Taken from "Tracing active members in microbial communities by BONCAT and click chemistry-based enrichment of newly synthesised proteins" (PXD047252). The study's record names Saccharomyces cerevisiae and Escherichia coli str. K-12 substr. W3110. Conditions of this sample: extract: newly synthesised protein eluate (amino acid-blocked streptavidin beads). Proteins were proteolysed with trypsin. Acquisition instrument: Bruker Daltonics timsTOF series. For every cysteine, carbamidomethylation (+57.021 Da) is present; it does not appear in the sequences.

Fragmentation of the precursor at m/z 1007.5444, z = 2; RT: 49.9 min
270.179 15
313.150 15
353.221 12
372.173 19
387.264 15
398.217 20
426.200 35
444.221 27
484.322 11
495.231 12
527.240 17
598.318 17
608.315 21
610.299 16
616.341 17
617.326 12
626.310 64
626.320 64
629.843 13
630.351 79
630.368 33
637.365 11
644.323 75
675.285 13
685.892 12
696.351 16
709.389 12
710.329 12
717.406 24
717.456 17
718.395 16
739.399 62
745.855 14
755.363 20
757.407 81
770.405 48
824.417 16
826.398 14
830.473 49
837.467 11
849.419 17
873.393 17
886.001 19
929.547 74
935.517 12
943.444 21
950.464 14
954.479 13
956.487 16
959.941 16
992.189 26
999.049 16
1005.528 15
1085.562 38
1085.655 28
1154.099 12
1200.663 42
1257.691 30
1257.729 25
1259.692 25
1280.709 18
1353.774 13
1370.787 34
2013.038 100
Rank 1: ENVTSIIGN[Deamidated]GVVLSPAALMK
Conf.: highly likely
Mods: deamidation on N9
Chemical formula: C88H152N22O29S
Calculated monoisotopic mass: 2013.0816 Da
Precursor mass error: -3.7 ppm
Explained intensity: 43%
Cleavages seen: 9 of 19
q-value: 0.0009
Protein match: Adenylosuccinate synthetase (purA, P0A7D6)
Position in protein: 63-82
Precursor neutral mass: 2013.074 Da
Peak annotations: 353.221: int. PAAL; 426.200: b4-H2O; 626.310: b6-H2O; 630.368: y6; 644.323: b6; 685.892: y14^2+; 717.406: y7; 739.399: b7-H2O; 757.407: b7; 830.473: y8; 886.001: y18^2+; 929.547: y9; 999.049: p-NH3^2+; 1085.562: b11; 1085.655: y11; 1200.663: y12; 1257.691: y13; 1370.787: y14